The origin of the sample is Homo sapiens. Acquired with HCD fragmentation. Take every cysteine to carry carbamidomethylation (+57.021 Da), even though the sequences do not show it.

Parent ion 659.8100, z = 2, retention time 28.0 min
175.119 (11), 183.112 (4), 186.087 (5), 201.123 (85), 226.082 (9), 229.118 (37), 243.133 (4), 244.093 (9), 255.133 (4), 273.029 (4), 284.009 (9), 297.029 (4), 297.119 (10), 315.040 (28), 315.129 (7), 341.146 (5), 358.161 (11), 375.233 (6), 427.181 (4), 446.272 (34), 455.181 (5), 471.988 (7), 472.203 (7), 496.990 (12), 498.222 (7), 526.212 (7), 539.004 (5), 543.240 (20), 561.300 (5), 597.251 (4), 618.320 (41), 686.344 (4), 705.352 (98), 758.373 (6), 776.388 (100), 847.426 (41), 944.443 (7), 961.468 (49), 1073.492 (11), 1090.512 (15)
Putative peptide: DLENAASGDATVR
Confidence: 0.90
PTMs: none | Theoretical neutral mass: 1317.6161 Da | Bond coverage: 10 of 12 | Order not shown by the fragments: D1-L2, T11-V12
Matched peaks:
175.119 11 y1
183.112 4 n/a
186.087 5 NA internal
201.123 85 a2
226.082 9 EN-H2O internal
229.118 37 b2
243.133 4 LE internal
244.093 9 EN internal
255.133 4 n/a
273.029 4 n/a
284.009 9 n/a
297.029 4 n/a
297.119 10 ENA-H2O internal
315.040 28 n/a
315.129 7 ENA internal
341.146 5 n/a
358.161 11 b3
375.233 6 y3
427.181 4 n/a
446.272 34 y4
455.181 5 b4-NH3
471.988 7 n/a
472.203 7 b4
496.990 12 n/a
498.222 7 n/a
526.212 7 b5-NH3
539.004 5 n/a
543.240 20 b5
561.300 5 y5
597.251 4 b6-NH3
618.320 41 y6
686.344 4 n/a
705.352 98 y7
758.373 6 y8-H2O
776.388 100 y8
847.426 41 y9
944.443 7 y10-NH3
961.468 49 y10
1073.492 11 y11-NH3
1090.512 15 y11